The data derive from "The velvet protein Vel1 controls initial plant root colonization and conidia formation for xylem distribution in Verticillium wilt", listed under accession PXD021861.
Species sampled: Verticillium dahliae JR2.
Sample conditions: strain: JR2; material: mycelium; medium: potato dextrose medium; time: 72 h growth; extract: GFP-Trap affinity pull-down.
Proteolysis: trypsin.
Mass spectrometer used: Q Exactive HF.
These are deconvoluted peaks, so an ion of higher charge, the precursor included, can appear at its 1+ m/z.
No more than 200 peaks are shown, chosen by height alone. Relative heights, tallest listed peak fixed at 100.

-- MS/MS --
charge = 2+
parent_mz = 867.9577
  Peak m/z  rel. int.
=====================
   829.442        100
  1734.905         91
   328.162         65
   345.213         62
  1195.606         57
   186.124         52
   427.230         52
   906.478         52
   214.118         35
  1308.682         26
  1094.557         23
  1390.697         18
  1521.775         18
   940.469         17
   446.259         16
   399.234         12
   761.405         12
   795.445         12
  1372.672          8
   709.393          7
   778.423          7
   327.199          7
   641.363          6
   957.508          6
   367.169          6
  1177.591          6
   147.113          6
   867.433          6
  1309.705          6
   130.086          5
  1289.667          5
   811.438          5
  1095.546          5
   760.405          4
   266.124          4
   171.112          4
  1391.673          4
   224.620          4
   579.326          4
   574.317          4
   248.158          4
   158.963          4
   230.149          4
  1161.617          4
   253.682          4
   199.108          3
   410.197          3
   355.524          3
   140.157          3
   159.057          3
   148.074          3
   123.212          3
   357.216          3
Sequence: (cam)-GVNVITHQPGTGATPTK
Confidence: 70%
Annotation: y(1) = 147.11 | y(2) = 248.16 | y(3) = 345.21 | y(4) = 446.26 | y(6) = 574.32 | y(9) = 829.44 | y(10) = 957.51 | y(11) = 1094.56 | y(12) = 1195.61 | y(13) = 1308.68 | y(15) 2+ = 761.41 | b(2) = 214.12 | b(3) = 328.16 | b(4) = 427.23 | b(6) = 641.36 | b(7) = 778.42 | b(8) = 906.48 | b(11) = 1161.62 | b(13) = 1289.67 | b(14) = 1390.70 | y(1)-NH3 = 130.09 | y(2)-H2O = 230.15 | y(3)-H2O = 327.20 | y(9)-H2O = 811.44 | y(10)-NH3 = 940.47 | y(12)-H2O = 1177.59 | b(4)-NH3 = 410.20 | b(7)-H2O = 760.41 | a(2) = 186.12 | a(4) = 399.23 | p = 1734.91 | internal TP-CO = 171.11 | internal TP = 199.11 | internal HQ = 266.12 | internal THQ = 367.17